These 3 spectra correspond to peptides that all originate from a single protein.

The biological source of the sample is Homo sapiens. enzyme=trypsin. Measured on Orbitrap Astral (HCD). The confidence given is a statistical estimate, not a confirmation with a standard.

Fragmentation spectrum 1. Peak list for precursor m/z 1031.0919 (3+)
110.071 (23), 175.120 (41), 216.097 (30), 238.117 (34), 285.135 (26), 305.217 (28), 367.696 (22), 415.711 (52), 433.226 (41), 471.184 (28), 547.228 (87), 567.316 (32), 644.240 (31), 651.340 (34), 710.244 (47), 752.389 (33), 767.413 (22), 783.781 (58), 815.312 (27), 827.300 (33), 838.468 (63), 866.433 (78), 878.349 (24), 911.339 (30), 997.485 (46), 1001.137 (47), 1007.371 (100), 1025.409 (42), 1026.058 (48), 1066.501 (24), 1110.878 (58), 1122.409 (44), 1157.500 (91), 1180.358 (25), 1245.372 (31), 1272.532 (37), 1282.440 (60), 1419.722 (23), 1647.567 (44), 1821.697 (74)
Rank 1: [TMTpro]-C[Carbamidomethyl]VSTNMC[Carbamidomethyl]IPASFHC[Carbamidomethyl]DEESDC[Carbamidomethyl]PDR - very high
Marked peaks: 110.071 [immonium H]; 175.120 [y1+]; 216.097 [internal TN]; 285.135 [internal FH]; 547.228 [y4+]; 644.240 [y5-H2O+]; 651.340 [b3+]; 710.244 [y11++]; 752.389 [b4+]; 783.781 [y12++]; 827.300 [y13++]; 866.433 [b5+]; 911.339 [y15++]; 997.485 [b6+]; 1007.371 [y8+]; 1025.409 [prec-NH3+++]; 1122.409 [y9+]; 1157.500 [b7+]; 1282.440 [y10+]; 1821.697 [y15+]

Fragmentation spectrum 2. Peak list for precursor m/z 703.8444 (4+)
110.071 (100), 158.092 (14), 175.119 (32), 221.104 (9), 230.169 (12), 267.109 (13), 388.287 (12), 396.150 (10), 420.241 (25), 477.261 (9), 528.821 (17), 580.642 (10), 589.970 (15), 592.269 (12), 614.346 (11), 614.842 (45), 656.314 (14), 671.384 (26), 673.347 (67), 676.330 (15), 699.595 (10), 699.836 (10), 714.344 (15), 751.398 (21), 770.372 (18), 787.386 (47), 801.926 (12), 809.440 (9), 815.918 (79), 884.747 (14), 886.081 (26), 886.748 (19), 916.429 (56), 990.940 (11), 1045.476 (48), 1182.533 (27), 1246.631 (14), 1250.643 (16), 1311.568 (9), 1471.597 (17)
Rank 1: [TMTpro]-DGFK[TMTpro]GDLC[Carbamidomethyl]EHEENPC[Carbamidomethyl]QLR - very high
Marked peaks: 110.071 [immonium H]; 158.092 [y1-NH3+]; 175.119 [y1+]; 267.109 [internal EH]; 396.150 [internal EHE]; 420.241 [b1+]; 477.261 [b2+]; 528.821 [b4++]; 589.970 [b10+++]; 614.842 [b6++]; 656.314 [y5-NH3+]; 671.384 [b7++]; 673.347 [y5+]; 699.595 [prec-NH3++++]; 751.398 [b8++]; 787.386 [y6+]; 815.918 [b9++]; 916.429 [y7+]; 1045.476 [y8+]; 1182.533 [y9+]; 1311.568 [y10+]; 1471.597 [y11+]

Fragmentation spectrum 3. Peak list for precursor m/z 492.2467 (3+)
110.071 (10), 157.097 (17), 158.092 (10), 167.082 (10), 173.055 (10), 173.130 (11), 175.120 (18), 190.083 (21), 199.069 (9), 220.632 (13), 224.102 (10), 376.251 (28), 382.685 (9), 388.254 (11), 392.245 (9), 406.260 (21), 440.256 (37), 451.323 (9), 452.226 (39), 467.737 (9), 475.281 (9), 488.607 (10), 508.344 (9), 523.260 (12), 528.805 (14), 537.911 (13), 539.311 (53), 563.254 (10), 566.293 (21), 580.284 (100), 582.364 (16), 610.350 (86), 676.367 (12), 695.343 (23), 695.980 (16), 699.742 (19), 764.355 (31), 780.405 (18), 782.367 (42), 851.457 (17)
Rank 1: [TMTpro]-TC[Carbamidomethyl]ESLGAGGYR - very high
Marked peaks: 158.092 [y1-NH3+]; 175.120 [y1+]; 406.260 [b1+]; 452.226 [y4+]; 523.260 [y5+]; 563.254 [y6-NH3+]; 566.293 [b2+]; 580.284 [y6+]; 695.343 [b3+]; 764.355 [b4-H2O+]; 780.405 [y8+]; 782.367 [b4+]

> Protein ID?
Basement membrane-specific heparan sulfate proteoglycan core protein (HSPG2, P98160).